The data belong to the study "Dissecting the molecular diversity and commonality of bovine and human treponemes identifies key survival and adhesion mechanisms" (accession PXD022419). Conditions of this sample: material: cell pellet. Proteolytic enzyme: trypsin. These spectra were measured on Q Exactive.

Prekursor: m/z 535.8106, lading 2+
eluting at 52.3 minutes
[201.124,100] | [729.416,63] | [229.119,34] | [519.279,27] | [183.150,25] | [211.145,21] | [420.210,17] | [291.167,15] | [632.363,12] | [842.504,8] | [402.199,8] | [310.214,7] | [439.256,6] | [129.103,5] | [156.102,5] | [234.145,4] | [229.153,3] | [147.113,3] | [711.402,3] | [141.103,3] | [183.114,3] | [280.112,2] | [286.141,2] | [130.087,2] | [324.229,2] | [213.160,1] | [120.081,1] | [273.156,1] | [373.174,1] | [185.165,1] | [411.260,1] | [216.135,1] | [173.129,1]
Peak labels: y1-H2O (129.103), y1-NH3 (130.087), y1 (147.113), LP-CO internal (183.150), IV-CO internal (185.165), a2 (201.124), LP internal (211.145), IV internal (213.160), y2-H2O (216.135), b2 (229.119), y2 (234.145), y3-H2O (273.156), VEG internal (286.141), y3 (291.167), PIV internal (310.214), ILP internal (324.229), VEGS internal (373.174), y4-H2O (402.199), a4 (411.260), y4 (420.210), b4 (439.256), y5 (519.279), y6 (632.363), y7-H2O (711.402), y7 (729.416), y8 (842.504)
Likeliest peptide: DILPIVEGSK
Est. probability: 99%
Close rivals: nothing close
PTMs: none
Chemical formula: C48H83N11O16
Theoretical neutral mass: 1069.6019 Da
Precursor error: +4.4 ppm
Matched intensity: 95%
Bonds covered: 8 of 9